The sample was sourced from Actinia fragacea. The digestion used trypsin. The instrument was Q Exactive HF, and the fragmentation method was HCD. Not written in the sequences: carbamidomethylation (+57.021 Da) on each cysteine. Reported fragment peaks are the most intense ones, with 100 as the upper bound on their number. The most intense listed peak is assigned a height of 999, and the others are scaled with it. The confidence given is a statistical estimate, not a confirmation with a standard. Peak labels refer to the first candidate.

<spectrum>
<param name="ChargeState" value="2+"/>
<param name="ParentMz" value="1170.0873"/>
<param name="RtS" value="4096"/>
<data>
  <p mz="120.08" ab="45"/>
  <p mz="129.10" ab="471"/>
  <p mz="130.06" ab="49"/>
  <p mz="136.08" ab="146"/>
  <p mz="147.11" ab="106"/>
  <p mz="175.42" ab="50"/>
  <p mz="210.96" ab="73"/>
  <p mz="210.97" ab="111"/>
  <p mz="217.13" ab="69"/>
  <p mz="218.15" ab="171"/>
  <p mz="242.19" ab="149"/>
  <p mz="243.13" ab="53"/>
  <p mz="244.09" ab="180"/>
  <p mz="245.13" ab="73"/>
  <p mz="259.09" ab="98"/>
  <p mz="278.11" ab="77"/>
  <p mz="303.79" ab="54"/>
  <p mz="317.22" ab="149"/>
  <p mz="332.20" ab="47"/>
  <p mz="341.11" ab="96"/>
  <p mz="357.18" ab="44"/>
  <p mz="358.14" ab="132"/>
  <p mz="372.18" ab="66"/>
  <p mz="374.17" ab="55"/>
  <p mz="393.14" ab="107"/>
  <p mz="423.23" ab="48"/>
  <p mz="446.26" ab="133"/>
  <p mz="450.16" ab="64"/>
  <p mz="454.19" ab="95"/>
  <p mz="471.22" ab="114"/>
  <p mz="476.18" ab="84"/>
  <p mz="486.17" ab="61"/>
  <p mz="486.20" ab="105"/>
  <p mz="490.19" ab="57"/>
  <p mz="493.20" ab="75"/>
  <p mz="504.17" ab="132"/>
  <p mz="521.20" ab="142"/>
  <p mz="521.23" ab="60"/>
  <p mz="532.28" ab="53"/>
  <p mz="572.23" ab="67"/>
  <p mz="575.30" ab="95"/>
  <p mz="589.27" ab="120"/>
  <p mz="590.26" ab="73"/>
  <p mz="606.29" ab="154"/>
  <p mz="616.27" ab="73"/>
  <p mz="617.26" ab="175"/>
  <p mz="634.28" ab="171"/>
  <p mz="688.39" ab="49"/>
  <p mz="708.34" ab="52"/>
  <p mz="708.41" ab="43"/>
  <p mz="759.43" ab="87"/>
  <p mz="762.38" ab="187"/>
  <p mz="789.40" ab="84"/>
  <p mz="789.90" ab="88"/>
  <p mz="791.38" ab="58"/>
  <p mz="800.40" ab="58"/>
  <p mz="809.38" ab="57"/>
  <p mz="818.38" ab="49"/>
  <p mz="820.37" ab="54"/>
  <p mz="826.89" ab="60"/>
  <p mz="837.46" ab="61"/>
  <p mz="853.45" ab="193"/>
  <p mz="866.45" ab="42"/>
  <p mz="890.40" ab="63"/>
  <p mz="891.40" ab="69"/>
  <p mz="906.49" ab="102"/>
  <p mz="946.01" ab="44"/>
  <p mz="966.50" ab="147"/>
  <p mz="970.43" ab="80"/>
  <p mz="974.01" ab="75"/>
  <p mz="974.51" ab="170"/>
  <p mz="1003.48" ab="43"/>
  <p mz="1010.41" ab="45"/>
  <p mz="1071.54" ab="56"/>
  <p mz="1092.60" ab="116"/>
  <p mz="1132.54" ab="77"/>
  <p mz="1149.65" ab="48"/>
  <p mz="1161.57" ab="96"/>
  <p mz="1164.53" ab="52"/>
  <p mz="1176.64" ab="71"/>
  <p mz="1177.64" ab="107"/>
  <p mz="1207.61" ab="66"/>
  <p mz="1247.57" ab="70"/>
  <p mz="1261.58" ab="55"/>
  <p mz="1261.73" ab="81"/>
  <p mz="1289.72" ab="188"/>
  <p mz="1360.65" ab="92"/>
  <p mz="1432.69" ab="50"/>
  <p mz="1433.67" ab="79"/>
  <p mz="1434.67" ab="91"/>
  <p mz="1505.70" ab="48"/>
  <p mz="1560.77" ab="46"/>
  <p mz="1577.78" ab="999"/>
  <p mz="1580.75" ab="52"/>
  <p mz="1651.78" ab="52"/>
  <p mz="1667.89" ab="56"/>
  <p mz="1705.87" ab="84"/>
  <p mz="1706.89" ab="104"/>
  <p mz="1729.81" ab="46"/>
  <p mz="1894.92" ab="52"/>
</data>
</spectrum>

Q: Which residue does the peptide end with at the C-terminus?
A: Lysine (K).

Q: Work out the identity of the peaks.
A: 147.11 [y1 +K] | 218.15 [y2 +A] | 317.22 [y3 +V] | 446.26 [y4 +E] | 575.30 [y5 +E] | 688.39 [y6 +L] | 759.43 [y7 +A] | 906.49 [y8 +F] | 1092.60 [y10 +SV] | 1207.61 [y11 +D] | 1577.78 [y14 +PCI] | 789.40 [y14++] | 1705.87 [y15 +K] | 853.45 [y15++] | 974.01 [y18++ +GAL] | 278.11 [b2 +YN] | 393.14 [b3 +D] | 450.16 [b4 +G] | 521.20 [b5 +A] | 634.28 [b6 +L] | 762.38 [b7 +K] | 1132.54 [b10 +PCI] | 1247.57 [b11 +D] | 1433.67 [b13 +SV] | 1580.75 [b14 +F] | 1651.78 [b15 +A] | 129.10 [y1-H2O] | 1560.77 [y14-NH3] | 504.17 [b5-NH3] | 616.27 [b6-H2O] | 617.26 [b6-NH3] | 708.34 [b13-H2O++] | 493.20 [a5] | 606.29 [a6] | 1161.57 [parent-NH3++] | 242.19 [int. LK] | 243.13 [int. LE] | 244.09 [int. DGA] | 259.09 [int. EE] | 332.20 [int. FAL] | 357.18 [int. DGAL] | 358.14 [int. NDGA] | 372.18 [int. LEE] | 476.18 [int. CIDS] | 486.20 [int. PCID] | 120.08 [Imm-F] | 136.08 [Imm-Y] | 789.90 [y14++ 13C] | 974.51 [y18++ 13C] | 1434.67 [b13 13C] | 1706.89 [y15 13C]

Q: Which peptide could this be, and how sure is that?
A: YNDGALKPCIDSVFALEEVAK
Match confidence: 99%
Competing matches: none

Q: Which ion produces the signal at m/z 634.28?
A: The ion at m/z 634.28 is b6, corresponding to the first 6 residues (YNDGAL), charge 1+.